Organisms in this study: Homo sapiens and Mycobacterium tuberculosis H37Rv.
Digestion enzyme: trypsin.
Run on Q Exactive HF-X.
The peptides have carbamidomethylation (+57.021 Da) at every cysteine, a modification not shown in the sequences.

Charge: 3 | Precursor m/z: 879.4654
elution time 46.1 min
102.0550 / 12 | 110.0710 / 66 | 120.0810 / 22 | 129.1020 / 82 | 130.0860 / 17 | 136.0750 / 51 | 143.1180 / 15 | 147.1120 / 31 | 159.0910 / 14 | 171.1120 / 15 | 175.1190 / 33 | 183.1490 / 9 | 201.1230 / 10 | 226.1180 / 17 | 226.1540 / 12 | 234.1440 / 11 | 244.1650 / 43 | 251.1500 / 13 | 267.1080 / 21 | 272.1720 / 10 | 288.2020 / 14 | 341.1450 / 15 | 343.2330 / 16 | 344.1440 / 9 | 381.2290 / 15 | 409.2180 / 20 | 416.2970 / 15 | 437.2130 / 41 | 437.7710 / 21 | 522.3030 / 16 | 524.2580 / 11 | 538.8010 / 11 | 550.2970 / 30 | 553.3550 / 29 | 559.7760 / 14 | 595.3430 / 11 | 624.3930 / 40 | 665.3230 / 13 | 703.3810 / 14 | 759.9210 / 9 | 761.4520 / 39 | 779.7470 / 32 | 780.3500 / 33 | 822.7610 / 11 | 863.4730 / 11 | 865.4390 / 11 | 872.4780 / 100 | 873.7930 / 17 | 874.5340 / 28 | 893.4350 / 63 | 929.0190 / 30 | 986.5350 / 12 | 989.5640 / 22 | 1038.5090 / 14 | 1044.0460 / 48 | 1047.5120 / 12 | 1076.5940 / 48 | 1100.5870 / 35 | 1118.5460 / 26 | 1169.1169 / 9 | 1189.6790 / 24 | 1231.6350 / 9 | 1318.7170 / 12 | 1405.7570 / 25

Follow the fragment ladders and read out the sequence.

The precursor, m/z 879.4654 with charge state 3+, has neutral mass 2635.374 Da.

Here is the y series, read from the C-terminus and starting from water plus a proton (19.018):
y1 175.1190: +156.1012 = R
y2 288.2020: +113.0830 = L/I
y3 416.2970: +128.0950 = K
y4 553.3550: +137.0580 = H
y5 624.3930: +71.0380 = A
y6 761.4520: +137.0590 = H
y7 874.5340: +113.0820 = L/I
y8 989.5640: +115.0300 = D
y9 1076.5940: +87.0300 = S
y10 1189.6790: +113.0850 = L/I
y11 1318.7170: +129.0380 = E
y12 1405.7570: +87.0400 = S
Whole peptide (MH+) minus the last y ion: 1230.62 = an unresolved gap

Reading the b ions from the N-terminus, with a proton (1.007) as the start:
b2 171.1120: +170.1047 = a mass that would fit A + V, or G + L/I
b4 437.2130: +266.1010 = a mass that would fit E + H
b5 550.2970: +113.0840 = L/I
b6 665.3230: +115.0260 = D
b7 780.3500: +115.0270 = D
b8 893.4350: +113.0850 = L/I
b10 1047.5120: +154.0770 = a mass that would fit G + P
b11 1118.5460: +71.0340 = A
b12 1231.6350: +113.0890 = L/I

Reading, N- to C-terminus: (170.1047 Da)(266.1010 Da)LDDL(154.0770 Da)ALSELSDLHAHKLR (unresolved stretches are given as masses). Any L could be I.

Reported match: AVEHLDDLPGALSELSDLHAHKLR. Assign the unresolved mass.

Gap 170.1047 -> AV (170.106)
Gap 266.1010 -> EH (266.102)
Gap 154.0770 -> PG (154.074)
Calculated mass 2635.372 Da; observed 2635.374 Da.

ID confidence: 0.99
Ions assigned: 102.0550 [imm. E], 110.0710 [imm. H], 143.1180 [a2], 171.1120 [b2], 175.1190 [y1], 201.1230 [internal LS], 226.1180 [internal PGA], 251.1500 [internal HL], 267.1080 [internal EH], 288.2020 [y2], 344.1440 [internal LDD], 381.2290 [y6 2+], 409.2180 [a4], 416.2970 [y3], 437.2130 [b4], 437.7710 [y7 2+], 522.3030 [a5], 524.2580 [b10 2+], 538.8010 [y9 2+], 550.2970 [b5], 553.3550 [y4], 559.7760 [b11 2+], 595.3430 [y10 2+], 624.3930 [y5], 665.3230 [b6], 703.3810 [y12 2+], 759.9210 [y13 2+], 761.4520 [y6], 779.7470 [y21 3+], 780.3500 [b7], 822.7610 [y22 3+], 863.4730 [y16-H2O 2+], 865.4390 [a8], 872.4780 [y16 2+], 873.7930 [prec-NH3 3+], 874.5340 [y7], 893.4350 [b8], 929.0190 [y17 2+], 986.5350 [y18 2+], 989.5640 [y8], 1044.0460 [y19 2+], 1047.5120 [b10], 1076.5940 [y9], 1100.5870 [y20 2+], 1118.5460 [b11], 1169.1169 [y21 2+], 1189.6790 [y10], 1231.6350 [b12], 1318.7170 [y11], 1405.7570 [y12]